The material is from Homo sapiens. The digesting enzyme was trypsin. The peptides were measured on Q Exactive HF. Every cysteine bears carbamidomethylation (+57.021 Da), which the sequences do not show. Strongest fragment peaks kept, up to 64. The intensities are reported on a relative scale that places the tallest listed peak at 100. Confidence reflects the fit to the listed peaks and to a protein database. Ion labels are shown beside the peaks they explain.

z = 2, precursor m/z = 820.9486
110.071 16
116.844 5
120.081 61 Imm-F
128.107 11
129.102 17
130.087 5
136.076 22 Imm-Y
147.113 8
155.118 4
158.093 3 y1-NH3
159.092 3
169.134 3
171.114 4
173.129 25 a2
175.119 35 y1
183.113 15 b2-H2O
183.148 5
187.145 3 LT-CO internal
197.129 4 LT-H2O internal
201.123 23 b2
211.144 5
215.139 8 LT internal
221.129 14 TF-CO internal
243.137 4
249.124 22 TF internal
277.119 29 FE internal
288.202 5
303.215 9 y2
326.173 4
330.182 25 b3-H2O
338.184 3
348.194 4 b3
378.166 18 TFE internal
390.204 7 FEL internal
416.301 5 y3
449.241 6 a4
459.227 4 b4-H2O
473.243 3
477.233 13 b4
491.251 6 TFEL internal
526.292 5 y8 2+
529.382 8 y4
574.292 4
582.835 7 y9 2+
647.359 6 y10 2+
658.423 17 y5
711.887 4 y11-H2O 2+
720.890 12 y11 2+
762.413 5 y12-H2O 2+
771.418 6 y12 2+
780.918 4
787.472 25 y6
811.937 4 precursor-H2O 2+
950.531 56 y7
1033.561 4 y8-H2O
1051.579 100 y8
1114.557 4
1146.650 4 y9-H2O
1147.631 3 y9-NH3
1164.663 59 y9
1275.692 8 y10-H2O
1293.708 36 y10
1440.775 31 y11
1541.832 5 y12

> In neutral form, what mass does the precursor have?
1639.883 Da, calculated as (m/z − 1.00728) × 2.

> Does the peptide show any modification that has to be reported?
No modification to report.

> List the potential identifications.
#1 VTFELTYEELLKR 99%

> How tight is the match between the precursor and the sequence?
We calculate m/z 820.9483, so the error is +0.3 ppm.

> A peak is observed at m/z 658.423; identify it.
The ion y5 gives the peak at m/z 658.423; it corresponds to the last 5 residues (ELLKR), charge 1+.

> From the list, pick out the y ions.
y1, y2, y3, y4, y5, y6, y7, y8, y9, y10, y11 and y12.